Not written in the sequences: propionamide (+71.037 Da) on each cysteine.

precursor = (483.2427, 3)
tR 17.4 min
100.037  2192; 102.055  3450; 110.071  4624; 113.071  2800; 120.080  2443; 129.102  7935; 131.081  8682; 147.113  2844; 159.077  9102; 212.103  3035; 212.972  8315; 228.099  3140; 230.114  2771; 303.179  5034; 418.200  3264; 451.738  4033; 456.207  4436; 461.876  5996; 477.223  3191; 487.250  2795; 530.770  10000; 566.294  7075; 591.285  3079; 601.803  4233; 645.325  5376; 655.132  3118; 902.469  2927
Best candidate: TGSAKEM[+15.9949]HSN[+0.9840]KLK
Confidence: low, 60%
Not ruled out: another sequence or form (low, 40%)
Neutral mass: 1446.706 Da
Peak labels: 102.055 imm(E), 110.071 imm(H), 129.102 y1-H2O, 131.081 a2, 147.113 y1, 159.077 b2, 228.099 b3-H2O, 566.294 y9^2, 601.803 y10^2, 645.325 y11^2

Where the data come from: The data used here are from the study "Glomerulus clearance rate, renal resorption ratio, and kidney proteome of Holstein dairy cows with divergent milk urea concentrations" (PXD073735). Species sampled: Bos taurus. Conditions of this sample: strain: German Holstein; material: kidney cortex and medulla; medium: total mixed ration, 15% crude protein. The peptides come from proteins digested with trypsin. Instrument: Q Exactive HF.